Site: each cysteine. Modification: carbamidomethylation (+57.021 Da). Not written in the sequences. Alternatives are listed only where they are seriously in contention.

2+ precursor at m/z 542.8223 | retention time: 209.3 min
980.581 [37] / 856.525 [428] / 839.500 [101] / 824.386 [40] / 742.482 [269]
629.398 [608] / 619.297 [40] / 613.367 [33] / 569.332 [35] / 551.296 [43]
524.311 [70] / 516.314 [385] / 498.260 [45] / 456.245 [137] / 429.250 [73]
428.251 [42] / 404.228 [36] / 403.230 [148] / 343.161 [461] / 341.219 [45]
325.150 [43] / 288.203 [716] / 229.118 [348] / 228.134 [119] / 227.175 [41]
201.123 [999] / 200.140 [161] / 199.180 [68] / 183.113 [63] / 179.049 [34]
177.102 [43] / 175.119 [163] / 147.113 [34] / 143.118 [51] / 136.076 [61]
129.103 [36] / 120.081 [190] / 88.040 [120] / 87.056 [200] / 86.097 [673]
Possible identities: {"DLNLLLDLR": "99%"}
Mods: none; Formula: C48H85N13O15; Mass error: +1.1 ppm; Bonds covered: 7 of 8; Measured neutral mass: 1083.630 Da
Annotated peaks:
980.581 [37] <?> / 856.525 [428] <y7> / 839.500 [101] <y7-NH3> / 824.386 [40] <?> / 742.482 [269] <y6>
629.398 [608] <y5> / 619.297 [40] <?> / 613.367 [33] <?> / 569.332 [35] <b5> / 551.296 [43] <?>
524.311 [70] <?> / 516.314 [385] <y4> / 498.260 [45] <?> / 456.245 [137] <b4> / 429.250 [73] <?>
428.251 [42] <a4> / 404.228 [36] <?> / 403.230 [148] <y3> / 343.161 [461] <b3> / 341.219 [45] <int LNL>
325.150 [43] <b3-H2O> / 288.203 [716] <y2> / 229.118 [348] <b2> / 228.134 [119] <int LN> / 227.175 [41] <int LL>
201.123 [999] <a2> / 200.140 [161] <int LN-CO> / 199.180 [68] <int LL-CO> / 183.113 [63] <?> / 179.049 [34] <?>
177.102 [43] <?> / 175.119 [163] <y1> / 147.113 [34] <?> / 143.118 [51] <?> / 136.076 [61] <?>
129.103 [36] <?> / 120.081 [190] <?> / 88.040 [120] <a1> / 87.056 [200] <imm(N)> / 86.097 [673] <imm(L/I)>

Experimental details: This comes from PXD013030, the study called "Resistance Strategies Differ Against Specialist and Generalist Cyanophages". The sample: organism: Synechococcus; treatment: cyanophage infection. Digestion enzyme: trypsin. Acquired on Q Exactive with HCD.